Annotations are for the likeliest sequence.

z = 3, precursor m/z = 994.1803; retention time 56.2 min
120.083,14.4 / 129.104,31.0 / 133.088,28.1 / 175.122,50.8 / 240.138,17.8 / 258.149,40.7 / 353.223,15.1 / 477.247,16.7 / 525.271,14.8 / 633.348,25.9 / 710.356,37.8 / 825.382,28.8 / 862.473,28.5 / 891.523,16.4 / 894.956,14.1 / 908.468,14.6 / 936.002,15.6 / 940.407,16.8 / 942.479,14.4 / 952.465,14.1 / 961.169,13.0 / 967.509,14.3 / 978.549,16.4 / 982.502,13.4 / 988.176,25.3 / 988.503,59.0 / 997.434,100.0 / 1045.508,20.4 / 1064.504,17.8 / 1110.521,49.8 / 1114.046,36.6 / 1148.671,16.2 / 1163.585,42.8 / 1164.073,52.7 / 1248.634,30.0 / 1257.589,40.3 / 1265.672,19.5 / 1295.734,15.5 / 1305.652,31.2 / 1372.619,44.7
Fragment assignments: y1 175.12 | y6 710.36 | y7 825.38 | y8 940.41 | y9 997.43 | y10 1110.52 | y11 1257.59 | y12 1372.62 | y17(2+) 952.47 | y19(2+) 1045.51 | y20(2+) 1114.05 | y21(2+) 1163.59 | y23(2+) 1248.63 | y24(2+) 1305.65 | y25(3+) 908.47 | b3 258.15 | b9 891.52 | b10 978.55 | b12 1148.67 | b13 1295.73 | b17(2+) 862.47 | b18(2+) 936.00 | b3-18 240.14 | b4-18 353.22 | b6-17 525.27 | a2 129.10 | prec-18(3+) 988.18 | prec-17(3+) 988.50 | imm. F 120.08
Candidates, best first:
* VGTLNGIVHSVAFANKDFLGDDYSAVDR (secure)
Modifications: none | Monoisotopic mass: 2979.4726 Da | Mass error: +15.6 ppm | Protein: Enoyl-[acyl-carrier-protein] reductase [NADH] (fabI, A0A1D2KV25) | Residues whose order the peaks leave open: V1-T3, G6-I7, A14-K16, Y23-D27

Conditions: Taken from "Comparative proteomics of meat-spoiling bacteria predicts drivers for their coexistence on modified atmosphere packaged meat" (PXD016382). The protease used was trypsin. Fragmentation by HCD; spectra measured on Q Exactive HF-X.